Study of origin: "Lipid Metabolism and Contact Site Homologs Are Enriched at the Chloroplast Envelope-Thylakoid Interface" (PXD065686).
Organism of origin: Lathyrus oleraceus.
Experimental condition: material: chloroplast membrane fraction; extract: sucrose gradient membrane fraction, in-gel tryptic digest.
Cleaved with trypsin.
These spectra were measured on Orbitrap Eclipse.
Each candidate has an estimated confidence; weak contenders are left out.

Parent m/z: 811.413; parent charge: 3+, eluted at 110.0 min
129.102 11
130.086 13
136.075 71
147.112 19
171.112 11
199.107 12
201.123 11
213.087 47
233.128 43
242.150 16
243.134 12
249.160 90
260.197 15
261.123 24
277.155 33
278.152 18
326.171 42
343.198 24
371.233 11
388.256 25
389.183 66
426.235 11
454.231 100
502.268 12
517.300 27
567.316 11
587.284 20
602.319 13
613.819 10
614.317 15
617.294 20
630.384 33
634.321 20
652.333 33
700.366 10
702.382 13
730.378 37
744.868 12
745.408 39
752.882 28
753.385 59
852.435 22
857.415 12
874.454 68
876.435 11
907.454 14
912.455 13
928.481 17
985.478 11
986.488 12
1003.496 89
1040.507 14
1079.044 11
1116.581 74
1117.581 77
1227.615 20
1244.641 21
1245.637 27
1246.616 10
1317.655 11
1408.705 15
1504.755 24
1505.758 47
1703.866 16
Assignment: IYPDLQPTPYQLEEDLEQLK 0.99
PTMs: none
Formula: C111H170N24O37
Backbone bonds with an ion: 14 of 19
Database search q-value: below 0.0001
Protein match: 3-deoxy-manno-octulosonate cytidylyltransferase (KIW84_056404, A0A9D5AMJ8)
Position in protein: 244-263
Protein's organism: Pisum sativum
Residues the ladder does not order: I1-Y2, P3-L5, P7-T8, P9-Y10
Matched peaks:
* 129.102 = y_1-H2O+
* 130.086 = y_1-NH3+
* 136.075 = imm. Y
* 147.112 = y_1+
* 171.112 = PT-CO internal
* 199.107 = PT internal
* 213.087 = PD internal
* 233.128 = YP-CO internal
* 242.150 = LQ internal
* 243.134 = LE internal
* 249.160 = a_2+
* 260.197 = y_2+
* 261.123 = YP internal
* 277.155 = b_2+
* 326.171 = PDL internal
* 371.233 = y_3-NH3+
* 388.256 = y_3+
* 389.183 = PYQ internal
* 454.231 = PDLQ internal
* 502.268 = PYQL internal
* 517.300 = y_4+
* 587.284 = PTPYQ internal
* 602.319 = b_5+
* 613.819 = y_10-H2O++
* 614.317 = y_10-H2O++ isotope
* 630.384 = y_5+
* 652.333 = PDLQPT internal
* 700.366 = PTPYQL internal
* 702.382 = a_6+
* 730.378 = b_6+
* 745.408 = y_6+
* 752.882 = y_12++
* 874.454 = y_7+
* 907.454 = y_15-NH3++
* 928.481 = b_8+
* 985.478 = y_8-H2O+
* 986.488 = y_8-H2O+ isotope
* 1003.496 = y_8+
* 1116.581 = y_9+
* 1117.581 = y_9+ isotope
* 1227.615 = y_10-NH3+
* 1244.641 = y_10+
* 1245.637 = y_10+ isotope
* 1504.755 = y_12+